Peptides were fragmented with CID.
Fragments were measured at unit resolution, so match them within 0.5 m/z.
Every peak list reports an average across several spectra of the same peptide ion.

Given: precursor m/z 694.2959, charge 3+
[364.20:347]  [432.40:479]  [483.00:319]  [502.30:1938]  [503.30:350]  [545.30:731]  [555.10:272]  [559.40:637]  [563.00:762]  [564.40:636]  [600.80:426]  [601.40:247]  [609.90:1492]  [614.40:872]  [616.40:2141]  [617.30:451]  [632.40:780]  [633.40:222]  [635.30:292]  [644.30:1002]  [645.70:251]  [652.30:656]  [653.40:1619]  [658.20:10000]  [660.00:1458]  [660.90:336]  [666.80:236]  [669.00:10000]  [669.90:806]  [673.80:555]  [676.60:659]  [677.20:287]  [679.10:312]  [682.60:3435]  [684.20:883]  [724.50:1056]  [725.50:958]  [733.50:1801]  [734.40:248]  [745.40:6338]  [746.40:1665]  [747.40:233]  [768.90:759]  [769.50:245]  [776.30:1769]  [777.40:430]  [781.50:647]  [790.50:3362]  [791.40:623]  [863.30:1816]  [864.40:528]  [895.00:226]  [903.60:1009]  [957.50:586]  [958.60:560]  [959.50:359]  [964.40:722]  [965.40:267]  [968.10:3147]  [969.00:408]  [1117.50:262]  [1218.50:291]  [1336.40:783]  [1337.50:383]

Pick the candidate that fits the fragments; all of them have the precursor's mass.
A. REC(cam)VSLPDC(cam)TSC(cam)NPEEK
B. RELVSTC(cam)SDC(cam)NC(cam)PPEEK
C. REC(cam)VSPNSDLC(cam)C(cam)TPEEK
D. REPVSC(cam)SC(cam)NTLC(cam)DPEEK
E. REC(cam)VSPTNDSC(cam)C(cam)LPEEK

Choice A (REC(cam)VSLPDC(cam)TSC(cam)NPEEK).

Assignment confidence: 0.99
Annotation: [(669.00, "y(11)(2+)"), (745.40, "b(6)"), (790.50, "b(13)(2+)"), (968.10, "b(16)(2+)"), (616.40, "y(5)"), (502.30, "y(4)"), (863.30, "y(7)"), (733.50, "b(12)(2+)"), (776.30, "y(6)"), (746.40, "b(6) 13C"), (653.40, "b(11)(2+)"), (609.90, "b(10)(2+)"), (660.00, "y(11)-H2O(2+)"), (724.50, "b(12)-H2O(2+)"), (903.60, "b(15)(2+)"), (644.30, "b(11)-H2O(2+)"), (614.40, "b(5)-H2O"), (1336.40, "y(11)"), (632.40, "b(5)"), (563.00, "y(9)(2+)"), (768.90, "y(13)(2+)"), (545.30, "b(4)"), (964.40, "y(8)"), (559.40, "b(9)(2+)"), (957.50, "b(8)"), (864.40, "y(7) 13C"), (617.30, "y(5) 13C"), (777.40, "y(6) 13C"), (1337.50, "y(11) 13C"), (503.30, "y(4) 13C"), (483.00, "y(8)(2+)"), (1218.50, "b(10)"), (965.40, "y(8) 13C"), (1117.50, "b(9)"), (633.40, "b(5) 13C")]